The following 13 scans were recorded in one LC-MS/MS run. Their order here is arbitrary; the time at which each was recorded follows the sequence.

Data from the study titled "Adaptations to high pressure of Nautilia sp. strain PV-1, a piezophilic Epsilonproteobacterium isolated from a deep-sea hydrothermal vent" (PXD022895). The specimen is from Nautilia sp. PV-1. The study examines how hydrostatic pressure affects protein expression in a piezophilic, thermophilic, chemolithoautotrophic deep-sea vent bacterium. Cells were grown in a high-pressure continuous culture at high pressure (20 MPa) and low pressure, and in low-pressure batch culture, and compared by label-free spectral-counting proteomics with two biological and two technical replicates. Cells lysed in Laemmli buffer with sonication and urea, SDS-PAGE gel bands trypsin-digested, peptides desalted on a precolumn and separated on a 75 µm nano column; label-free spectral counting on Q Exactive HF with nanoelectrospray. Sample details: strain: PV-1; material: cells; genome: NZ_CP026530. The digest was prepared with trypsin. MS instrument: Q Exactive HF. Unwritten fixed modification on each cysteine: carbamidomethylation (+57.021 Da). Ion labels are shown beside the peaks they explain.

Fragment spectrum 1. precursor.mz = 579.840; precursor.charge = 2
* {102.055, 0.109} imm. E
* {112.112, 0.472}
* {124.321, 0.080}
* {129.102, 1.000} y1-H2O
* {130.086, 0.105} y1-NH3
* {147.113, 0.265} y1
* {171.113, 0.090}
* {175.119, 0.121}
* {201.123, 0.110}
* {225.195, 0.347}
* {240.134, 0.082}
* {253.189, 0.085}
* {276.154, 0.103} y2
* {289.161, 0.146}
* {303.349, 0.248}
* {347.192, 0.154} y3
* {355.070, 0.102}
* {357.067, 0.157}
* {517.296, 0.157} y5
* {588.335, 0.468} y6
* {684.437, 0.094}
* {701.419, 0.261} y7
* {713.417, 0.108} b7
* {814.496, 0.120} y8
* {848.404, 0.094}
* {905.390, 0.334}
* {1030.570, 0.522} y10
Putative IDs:
- KSELIAAVAEK [99%]
tR = 58.3 min

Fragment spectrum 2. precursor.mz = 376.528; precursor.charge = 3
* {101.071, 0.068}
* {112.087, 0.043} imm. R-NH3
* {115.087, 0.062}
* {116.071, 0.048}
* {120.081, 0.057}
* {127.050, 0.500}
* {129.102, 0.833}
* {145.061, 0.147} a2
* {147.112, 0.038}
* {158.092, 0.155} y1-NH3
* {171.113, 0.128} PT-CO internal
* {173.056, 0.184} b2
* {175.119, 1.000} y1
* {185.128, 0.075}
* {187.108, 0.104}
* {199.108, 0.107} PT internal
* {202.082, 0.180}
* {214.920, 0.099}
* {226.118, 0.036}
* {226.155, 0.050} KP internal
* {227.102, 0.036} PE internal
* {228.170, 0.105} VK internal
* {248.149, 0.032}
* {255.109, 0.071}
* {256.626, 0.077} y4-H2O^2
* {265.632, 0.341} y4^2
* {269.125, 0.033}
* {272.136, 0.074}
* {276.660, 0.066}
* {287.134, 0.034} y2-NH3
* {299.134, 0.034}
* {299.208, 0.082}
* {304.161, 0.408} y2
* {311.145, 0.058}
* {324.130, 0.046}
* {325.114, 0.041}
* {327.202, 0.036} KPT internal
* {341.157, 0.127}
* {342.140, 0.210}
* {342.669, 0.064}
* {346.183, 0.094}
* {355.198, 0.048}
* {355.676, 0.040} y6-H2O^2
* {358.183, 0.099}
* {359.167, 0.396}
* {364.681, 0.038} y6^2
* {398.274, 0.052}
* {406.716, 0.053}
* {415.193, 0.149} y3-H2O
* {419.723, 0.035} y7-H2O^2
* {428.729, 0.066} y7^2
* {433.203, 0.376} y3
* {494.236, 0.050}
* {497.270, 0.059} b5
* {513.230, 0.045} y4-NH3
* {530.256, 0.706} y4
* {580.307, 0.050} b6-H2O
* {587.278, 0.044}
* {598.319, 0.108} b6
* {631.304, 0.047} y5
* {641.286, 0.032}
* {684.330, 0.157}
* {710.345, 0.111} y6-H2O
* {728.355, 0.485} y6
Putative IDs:
- GDVKPTPEER [99%]
tR = 24.7 min

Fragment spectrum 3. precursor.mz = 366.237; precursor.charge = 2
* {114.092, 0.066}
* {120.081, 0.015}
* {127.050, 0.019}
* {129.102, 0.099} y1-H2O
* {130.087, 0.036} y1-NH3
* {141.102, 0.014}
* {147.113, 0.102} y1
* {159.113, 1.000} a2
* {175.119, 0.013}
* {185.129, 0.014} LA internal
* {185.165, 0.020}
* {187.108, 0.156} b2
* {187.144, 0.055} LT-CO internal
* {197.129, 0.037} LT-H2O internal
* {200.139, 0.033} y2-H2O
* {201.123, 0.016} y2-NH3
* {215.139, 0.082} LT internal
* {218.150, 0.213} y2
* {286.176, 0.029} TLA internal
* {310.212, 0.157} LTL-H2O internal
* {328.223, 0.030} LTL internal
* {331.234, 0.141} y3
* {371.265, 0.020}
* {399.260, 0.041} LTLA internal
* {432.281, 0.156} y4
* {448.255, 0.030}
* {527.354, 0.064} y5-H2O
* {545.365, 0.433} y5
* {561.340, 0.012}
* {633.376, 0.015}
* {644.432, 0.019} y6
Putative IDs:
- SVLTLAK [99%]
tR = 63.0 min

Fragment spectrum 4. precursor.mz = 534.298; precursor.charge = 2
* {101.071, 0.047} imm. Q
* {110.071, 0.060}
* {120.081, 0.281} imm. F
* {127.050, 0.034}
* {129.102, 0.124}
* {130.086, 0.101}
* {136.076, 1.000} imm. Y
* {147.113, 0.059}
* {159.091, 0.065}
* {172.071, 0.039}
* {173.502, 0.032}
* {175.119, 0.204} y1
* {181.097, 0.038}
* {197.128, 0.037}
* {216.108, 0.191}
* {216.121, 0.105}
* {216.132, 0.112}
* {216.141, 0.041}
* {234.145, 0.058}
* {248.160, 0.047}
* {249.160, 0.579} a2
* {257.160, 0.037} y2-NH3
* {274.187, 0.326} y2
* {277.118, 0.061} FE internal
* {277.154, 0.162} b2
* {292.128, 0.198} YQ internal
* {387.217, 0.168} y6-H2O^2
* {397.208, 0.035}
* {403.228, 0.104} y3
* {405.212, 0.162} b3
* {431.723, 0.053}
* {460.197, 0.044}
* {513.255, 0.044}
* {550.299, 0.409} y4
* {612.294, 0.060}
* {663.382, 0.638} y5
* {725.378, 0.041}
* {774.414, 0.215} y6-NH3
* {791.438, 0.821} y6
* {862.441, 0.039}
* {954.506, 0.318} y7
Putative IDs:
- IYQIFEVR [99%]
tR = 118.3 min

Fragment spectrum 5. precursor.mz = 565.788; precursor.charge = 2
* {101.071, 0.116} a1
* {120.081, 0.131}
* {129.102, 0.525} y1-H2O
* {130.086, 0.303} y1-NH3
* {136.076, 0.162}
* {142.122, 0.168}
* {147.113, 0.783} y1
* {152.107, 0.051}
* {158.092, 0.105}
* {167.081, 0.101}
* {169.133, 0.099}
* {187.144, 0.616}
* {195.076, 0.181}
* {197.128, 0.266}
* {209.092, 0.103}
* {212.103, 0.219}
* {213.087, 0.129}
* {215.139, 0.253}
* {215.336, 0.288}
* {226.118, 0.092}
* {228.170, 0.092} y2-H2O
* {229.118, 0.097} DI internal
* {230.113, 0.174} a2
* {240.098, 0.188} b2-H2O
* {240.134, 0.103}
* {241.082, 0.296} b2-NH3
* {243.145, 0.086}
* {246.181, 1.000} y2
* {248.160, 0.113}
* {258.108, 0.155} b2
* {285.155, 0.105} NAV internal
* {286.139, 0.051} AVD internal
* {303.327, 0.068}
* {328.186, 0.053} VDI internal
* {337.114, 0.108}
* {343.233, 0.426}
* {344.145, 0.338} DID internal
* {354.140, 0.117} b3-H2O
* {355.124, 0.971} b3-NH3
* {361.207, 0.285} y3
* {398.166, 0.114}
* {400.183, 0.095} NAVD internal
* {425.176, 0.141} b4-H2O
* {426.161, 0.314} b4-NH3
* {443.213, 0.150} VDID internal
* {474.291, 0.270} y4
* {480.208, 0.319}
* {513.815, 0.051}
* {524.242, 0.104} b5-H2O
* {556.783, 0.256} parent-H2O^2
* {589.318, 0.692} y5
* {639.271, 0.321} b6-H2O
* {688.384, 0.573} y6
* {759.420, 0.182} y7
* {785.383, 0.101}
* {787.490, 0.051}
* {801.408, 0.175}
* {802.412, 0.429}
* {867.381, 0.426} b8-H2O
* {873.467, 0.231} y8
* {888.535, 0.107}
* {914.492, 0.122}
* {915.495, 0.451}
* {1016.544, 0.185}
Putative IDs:
- QENAVDIDVK [99%]
tR = 56.9 min

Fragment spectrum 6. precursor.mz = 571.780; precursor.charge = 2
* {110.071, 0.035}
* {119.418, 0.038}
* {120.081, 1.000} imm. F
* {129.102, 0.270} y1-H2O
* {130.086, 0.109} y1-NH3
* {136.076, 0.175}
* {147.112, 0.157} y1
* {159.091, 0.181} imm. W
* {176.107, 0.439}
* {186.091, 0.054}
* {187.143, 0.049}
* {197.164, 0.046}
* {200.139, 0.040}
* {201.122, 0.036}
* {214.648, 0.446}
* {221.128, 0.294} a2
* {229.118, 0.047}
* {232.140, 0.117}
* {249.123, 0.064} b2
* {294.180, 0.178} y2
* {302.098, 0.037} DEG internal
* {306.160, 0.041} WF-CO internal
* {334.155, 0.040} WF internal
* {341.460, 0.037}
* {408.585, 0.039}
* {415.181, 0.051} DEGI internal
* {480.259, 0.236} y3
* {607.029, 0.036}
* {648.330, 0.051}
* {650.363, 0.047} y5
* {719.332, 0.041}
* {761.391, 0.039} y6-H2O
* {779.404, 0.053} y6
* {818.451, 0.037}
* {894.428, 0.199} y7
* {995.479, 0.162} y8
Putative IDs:
- FTDEGIWFK [99%]
tR = 122.3 min

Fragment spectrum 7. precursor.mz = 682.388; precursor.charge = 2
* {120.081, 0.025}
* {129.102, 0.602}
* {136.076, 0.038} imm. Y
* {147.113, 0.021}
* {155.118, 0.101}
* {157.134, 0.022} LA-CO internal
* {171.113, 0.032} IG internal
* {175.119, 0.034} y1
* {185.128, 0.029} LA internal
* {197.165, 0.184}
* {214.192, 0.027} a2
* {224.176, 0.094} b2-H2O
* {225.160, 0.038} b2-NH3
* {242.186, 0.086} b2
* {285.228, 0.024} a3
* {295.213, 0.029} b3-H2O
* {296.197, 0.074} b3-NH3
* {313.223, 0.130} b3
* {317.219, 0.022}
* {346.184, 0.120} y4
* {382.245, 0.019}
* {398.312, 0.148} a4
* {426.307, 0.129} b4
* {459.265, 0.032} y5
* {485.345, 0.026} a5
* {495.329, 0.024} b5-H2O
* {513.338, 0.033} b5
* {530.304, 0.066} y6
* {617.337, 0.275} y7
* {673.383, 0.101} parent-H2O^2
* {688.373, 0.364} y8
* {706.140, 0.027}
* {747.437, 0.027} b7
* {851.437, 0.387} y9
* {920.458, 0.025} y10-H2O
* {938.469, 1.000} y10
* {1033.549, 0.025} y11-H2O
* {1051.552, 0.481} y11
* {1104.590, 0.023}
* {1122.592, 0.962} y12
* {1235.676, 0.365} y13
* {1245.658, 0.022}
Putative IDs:
- KLALSYASAIGGGR [99%]
tR = 86.3 min

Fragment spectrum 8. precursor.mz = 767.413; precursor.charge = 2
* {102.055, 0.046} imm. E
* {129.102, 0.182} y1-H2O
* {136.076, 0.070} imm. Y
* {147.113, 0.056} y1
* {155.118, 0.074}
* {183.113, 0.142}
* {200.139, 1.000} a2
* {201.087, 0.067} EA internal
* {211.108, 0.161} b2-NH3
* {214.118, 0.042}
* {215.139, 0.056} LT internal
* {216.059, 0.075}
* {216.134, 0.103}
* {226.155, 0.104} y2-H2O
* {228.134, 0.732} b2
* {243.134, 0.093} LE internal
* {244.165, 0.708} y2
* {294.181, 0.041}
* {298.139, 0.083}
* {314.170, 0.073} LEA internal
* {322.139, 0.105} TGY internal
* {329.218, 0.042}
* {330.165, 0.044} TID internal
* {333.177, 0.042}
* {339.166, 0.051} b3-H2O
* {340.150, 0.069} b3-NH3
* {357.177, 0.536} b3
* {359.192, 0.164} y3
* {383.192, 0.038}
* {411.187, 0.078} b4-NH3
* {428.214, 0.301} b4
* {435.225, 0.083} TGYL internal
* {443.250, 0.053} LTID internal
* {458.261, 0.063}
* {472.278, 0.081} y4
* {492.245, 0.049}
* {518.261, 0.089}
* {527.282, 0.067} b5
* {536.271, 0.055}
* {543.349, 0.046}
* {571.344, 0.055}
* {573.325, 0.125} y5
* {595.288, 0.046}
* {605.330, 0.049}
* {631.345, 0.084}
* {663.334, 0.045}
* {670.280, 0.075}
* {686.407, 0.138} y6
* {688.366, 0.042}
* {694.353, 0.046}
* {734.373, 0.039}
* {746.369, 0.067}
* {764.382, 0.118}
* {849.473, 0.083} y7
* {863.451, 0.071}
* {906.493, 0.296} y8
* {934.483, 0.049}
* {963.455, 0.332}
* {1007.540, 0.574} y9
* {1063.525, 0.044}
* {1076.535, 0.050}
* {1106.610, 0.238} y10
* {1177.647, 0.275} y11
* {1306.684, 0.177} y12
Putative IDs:
- NLEAVTGYLTIDPK [99%]
tR = 129.3 min

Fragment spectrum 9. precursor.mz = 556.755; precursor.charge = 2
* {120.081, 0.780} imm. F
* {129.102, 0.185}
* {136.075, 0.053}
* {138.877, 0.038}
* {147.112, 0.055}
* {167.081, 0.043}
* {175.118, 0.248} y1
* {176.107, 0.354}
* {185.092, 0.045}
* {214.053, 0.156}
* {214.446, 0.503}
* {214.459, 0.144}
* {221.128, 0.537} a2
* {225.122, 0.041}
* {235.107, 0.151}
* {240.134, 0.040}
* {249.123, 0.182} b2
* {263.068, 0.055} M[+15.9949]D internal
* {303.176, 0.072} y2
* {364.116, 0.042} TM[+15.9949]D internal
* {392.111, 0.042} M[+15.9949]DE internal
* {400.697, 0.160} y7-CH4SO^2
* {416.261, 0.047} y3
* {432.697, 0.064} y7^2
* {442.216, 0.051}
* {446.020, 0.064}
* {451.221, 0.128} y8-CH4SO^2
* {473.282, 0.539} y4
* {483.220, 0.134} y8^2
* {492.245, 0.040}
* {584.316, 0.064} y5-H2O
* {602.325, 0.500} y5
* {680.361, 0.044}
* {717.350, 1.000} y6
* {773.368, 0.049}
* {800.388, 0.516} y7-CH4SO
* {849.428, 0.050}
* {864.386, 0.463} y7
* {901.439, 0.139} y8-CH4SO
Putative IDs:
- FTM[+15.9949]DEGLQR [99%]
tR = 44.9 min

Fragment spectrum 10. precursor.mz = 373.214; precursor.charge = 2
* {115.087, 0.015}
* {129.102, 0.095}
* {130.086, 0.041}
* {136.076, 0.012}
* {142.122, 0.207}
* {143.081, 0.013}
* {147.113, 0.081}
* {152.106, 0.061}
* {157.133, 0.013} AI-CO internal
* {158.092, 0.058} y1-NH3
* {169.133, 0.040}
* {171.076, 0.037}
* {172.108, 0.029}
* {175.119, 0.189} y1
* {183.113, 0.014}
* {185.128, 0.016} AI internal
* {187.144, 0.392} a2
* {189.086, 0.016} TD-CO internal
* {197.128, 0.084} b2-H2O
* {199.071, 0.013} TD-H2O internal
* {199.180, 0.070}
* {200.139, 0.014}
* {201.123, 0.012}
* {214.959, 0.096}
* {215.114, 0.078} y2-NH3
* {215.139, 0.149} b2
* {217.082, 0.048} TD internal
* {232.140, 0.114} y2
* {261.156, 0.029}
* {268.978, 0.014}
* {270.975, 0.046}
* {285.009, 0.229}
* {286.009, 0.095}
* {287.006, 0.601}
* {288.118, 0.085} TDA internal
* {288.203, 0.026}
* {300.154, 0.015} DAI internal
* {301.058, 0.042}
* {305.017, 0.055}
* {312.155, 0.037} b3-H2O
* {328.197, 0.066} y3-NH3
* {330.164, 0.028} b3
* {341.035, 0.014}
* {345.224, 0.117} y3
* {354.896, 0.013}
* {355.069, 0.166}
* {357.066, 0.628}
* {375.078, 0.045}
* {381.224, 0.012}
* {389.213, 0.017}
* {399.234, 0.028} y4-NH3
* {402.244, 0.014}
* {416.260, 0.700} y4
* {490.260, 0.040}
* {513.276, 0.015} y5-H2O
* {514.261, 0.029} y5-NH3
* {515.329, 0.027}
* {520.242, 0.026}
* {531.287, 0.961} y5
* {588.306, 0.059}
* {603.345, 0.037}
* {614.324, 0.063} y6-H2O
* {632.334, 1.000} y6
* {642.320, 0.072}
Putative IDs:
- ITDAIGR [99%]
tR = 39.6 min

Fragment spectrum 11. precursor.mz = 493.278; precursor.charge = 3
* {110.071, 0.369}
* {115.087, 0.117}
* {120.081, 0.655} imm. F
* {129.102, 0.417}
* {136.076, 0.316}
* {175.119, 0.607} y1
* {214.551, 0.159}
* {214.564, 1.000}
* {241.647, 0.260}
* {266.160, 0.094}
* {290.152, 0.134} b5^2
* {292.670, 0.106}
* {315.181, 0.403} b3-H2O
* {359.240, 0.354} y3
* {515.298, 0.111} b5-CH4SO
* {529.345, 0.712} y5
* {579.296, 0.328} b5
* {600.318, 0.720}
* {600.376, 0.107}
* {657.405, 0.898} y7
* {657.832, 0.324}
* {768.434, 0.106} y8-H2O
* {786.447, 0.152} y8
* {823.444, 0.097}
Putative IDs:
- KFGVM[+15.9949]IEGAGLALR [99%]
tR = 115.5 min

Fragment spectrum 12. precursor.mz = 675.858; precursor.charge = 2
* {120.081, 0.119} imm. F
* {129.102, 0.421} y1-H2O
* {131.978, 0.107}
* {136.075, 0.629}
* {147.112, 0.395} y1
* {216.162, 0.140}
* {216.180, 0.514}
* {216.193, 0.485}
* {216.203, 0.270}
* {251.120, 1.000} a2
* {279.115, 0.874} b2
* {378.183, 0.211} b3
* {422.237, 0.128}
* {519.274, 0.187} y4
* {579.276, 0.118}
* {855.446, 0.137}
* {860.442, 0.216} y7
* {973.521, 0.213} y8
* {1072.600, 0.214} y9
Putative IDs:
- MFVLNNIDKEK [99%]
tR = 87.2 min

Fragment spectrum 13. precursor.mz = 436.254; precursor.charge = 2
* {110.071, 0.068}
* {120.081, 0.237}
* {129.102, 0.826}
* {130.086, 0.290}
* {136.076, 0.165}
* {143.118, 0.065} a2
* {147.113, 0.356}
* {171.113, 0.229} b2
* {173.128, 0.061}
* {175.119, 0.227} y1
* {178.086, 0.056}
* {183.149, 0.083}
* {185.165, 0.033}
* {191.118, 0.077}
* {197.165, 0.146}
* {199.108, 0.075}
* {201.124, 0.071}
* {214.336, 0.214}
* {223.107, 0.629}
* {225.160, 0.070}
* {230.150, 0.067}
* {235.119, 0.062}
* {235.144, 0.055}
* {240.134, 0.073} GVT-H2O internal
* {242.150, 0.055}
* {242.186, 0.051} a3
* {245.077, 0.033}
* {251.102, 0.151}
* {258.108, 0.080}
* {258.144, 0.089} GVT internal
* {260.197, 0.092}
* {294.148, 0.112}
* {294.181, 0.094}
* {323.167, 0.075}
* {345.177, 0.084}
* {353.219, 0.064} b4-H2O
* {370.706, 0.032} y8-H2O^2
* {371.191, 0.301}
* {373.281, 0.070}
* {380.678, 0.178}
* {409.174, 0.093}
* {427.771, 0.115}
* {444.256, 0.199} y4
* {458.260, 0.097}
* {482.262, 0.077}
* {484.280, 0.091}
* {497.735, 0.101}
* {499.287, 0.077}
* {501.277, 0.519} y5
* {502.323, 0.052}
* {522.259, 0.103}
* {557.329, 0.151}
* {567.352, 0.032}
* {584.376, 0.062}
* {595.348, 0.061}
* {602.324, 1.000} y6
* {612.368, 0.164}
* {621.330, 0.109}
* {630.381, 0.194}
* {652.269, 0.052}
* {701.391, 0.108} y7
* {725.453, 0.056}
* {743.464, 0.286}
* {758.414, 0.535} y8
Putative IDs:
- LGVTGPTAR [99%]
tR = 44.4 min